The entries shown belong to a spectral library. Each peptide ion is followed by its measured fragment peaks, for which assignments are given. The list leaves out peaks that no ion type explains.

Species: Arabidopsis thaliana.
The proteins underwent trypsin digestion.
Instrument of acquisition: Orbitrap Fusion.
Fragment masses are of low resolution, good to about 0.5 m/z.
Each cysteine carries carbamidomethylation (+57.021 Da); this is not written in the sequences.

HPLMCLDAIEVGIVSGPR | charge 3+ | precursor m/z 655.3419
175.1 -> 25 <y(1)>; 329.2 -> 31 <y(3)>; 663.4 -> 25 <y(13)++>; 685.4 -> 100 <y(7)>; 784.6 -> 35 <y(8)>; 913.6 -> 50 <y(9)>; 914.6 -> 32 <y(9) iso1>; 938.4 -> 35 <b(8)>
1180.6 -> 29 <b(10)>
P(correct): 0.99

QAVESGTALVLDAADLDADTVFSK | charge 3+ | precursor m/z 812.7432
130.1 -> 28 <y(1)-NH3>; 234.2 -> 31 <y(2)>; 381.3 -> 38 <y(3)>; 479.0 -> 28 <b(10)++>; 581.4 -> 35 <y(5)>; 726.4 -> 30 <b(8)-H2O>; 744.5 -> 52 <b(8)>; 857.4 -> 65 <b(9)>
882.5 -> 32 <y(8)>; 956.5 -> 37 <b(10)>; 995.5 -> 38 <y(9)>; 996.3 -> 30 <y(20)-H2O++>; 1069.8 -> 100 <y(21)++ or b(11)>; 1110.7 -> 52 <y(10)>; 1181.5 -> 30 <y(11)>
P(correct): 0.99